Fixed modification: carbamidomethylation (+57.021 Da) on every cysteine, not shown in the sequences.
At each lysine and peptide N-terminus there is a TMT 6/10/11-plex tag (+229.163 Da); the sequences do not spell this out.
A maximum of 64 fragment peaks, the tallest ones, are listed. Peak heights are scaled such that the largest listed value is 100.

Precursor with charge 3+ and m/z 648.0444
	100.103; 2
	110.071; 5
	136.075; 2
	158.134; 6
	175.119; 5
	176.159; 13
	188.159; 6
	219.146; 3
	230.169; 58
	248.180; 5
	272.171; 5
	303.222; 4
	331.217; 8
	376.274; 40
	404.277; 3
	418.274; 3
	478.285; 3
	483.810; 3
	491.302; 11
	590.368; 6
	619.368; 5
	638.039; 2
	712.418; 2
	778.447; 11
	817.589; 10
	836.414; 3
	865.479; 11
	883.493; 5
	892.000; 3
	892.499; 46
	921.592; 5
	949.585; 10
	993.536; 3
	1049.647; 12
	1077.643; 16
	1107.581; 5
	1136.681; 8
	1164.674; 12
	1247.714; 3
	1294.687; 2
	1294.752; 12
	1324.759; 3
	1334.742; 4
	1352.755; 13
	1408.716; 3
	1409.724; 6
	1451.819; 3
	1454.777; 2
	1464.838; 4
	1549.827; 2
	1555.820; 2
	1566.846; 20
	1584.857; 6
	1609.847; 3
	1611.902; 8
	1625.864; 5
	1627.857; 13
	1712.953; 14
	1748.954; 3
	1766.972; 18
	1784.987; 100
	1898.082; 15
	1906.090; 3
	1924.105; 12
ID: TFKNQSTSVDK (confidence 0.99)
Mods: only the fixed ones
Precursor error: -1.3 ppm
Explained intensity: 45%
Bond coverage: 9 of 10
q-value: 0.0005
From protein: Propionyl-CoA carboxylase alpha chain, mitochondrial (NEMVEDRAFT_v1g171935, A7SLP5)
Protein's organism: Nematostella vectensis
Stretches of unproven order: T7-S8
Peak identities:
	100.103; 2 <?>
	110.071; 5 <?>
	136.075; 2 <?>
	158.134; 6 <?>
	175.119; 5 <?>
	176.159; 13 <?>
	188.159; 6 <?>
	219.146; 3 <?>
	230.169; 58 <tag ion>
	248.180; 5 <?>
	272.171; 5 <?>
	303.222; 4 <a1>
	331.217; 8 <b1>
	376.274; 40 <y1>
	404.277; 3 <?>
	418.274; 3 <b3^2+>
	478.285; 3 <b2>
	483.810; 3 <?>
	491.302; 11 <y2>
	590.368; 6 <y3>
	619.368; 5 <?>
	638.039; 2 <?>
	712.418; 2 <?>
	778.447; 11 <y5>
	817.589; 10 <?>
	836.414; 3 <?>
	865.479; 11 <y6>
	883.493; 5 <?>
	892.000; 3 <?>
	892.499; 46 <?>
	921.592; 5 <a4>
	949.585; 10 <b4>
	993.536; 3 <y7>
	1049.647; 12 <a5>
	1077.643; 16 <b5>
	1107.581; 5 <y8>
	1136.681; 8 <a6>
	1164.674; 12 <b6>
	1247.714; 3 <b7-H2O>
	1294.687; 2 <?>
	1294.752; 12 <?>
	1324.759; 3 <a8>
	1334.742; 4 <b8-H2O>
	1352.755; 13 <b8>
	1408.716; 3 <?>
	1409.724; 6 <?>
	1451.819; 3 <b9>
	1454.777; 2 <?>
	1464.838; 4 <y9>
	1549.827; 2 <b10-NH3>
	1555.820; 2 <?>
	1566.846; 20 <b10>
	1584.857; 6 <?>
	1609.847; 3 <?>
	1611.902; 8 <y10>
	1625.864; 5 <?>
	1627.857; 13 <?>
	1712.953; 14 <?>
	1748.954; 3 <?>
	1766.972; 18 <?>
	1784.987; 100 <?>
	1898.082; 15 <?>
	1906.090; 3 <?>
	1924.105; 12 <?>

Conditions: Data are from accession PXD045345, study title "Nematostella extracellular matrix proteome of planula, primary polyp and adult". Organism(s): Nematostella vectensis. The sample: material: decellularized mesoglea (extracellular matrix). Protein digestion was performed with trypsin. Instrument for these spectra: Q Exactive.